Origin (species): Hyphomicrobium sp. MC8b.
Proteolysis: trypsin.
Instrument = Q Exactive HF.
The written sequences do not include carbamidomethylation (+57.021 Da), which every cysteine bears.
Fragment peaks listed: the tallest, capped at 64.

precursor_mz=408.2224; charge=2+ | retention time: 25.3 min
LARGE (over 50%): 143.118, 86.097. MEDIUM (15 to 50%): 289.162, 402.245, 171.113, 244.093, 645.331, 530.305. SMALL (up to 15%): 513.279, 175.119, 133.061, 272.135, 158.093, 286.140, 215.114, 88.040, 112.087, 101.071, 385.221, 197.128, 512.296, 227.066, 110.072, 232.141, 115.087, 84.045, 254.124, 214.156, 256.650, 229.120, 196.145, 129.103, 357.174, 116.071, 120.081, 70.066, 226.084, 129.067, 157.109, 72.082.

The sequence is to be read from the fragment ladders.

A neutral mass of 814.430 Da follows from the precursor at m/z 408.2224 with charge 2+.

y series, C-terminal residue first, counted from water plus a proton (19.018):
y1 175.119: +156.101 = R
y2 232.141: +57.022 = G
y3 289.162: +57.021 = G
y4 402.245: +113.083 = L/I
y5 530.305: +128.060 = Q
y6 645.331: +115.026 = D
The gap from the last y ion to the whole peptide (MH+) is 170.11, which corresponds to possibly A + V, or G + L/I

Here is the b series, read from the N-terminus and starting from a proton (1.007):
b2 171.113: +170.106 = possibly A + V, or G + L/I
b3 286.140: +115.027 = D

Reading, N- to C-terminus: <gap 170.106>DQLGGR (unresolved stretches are given as masses). Leu and Ile weigh the same, so both are written L.

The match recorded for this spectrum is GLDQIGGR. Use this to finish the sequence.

170.106: GL, 170.106 by calculation
Its calculated mass is 814.430 Da, and the precursor gives 814.430.

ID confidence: 0.99
Annotated peaks:
y1+	175.12
y2+	232.14
y3+	289.16
y4+	402.25
y5+	530.31
y6+	645.33
b2+	171.11
b3+	286.14
y1-H2O+	157.11
y1-NH3+	158.09
y2-NH3+	215.11
y3-NH3+	272.14
y4-NH3+	385.22
y5-NH3+	513.28
a2+	143.12
internal-LD	229.12
internal-DQ	244.09
internal-LDQ	357.17
Q-NH3 immonium	84.05
L/I immonium	86.10
D immonium	88.04
Q immonium	101.07
R-NH3 immonium	112.09